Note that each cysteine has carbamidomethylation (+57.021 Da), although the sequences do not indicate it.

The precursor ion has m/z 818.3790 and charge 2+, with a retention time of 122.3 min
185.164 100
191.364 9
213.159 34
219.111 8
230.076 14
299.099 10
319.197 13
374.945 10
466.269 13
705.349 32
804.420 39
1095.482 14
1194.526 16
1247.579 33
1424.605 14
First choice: VINDSFDSEYFATK
Confidence in the match: fairly confident
Next best: none found
Precursor mass error: -1.8 ppm
Bond coverage: 4 of 13
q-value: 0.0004
Organism: Pseudomonas aeruginosa
Neutral mass: 1634.743 Da
Matched peaks: a(2) 185.164; b(2) 213.159; y(10) 1194.526; internal ND 230.076; y(4) 466.269; y(3) 319.197; internal FA 219.111

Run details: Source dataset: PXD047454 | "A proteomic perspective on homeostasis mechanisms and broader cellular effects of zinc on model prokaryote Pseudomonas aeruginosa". Sample source (organism): Pseudomonas aeruginosa PAO1. The protein sample was treated with trypsin for digestion. Instrument = Q Exactive.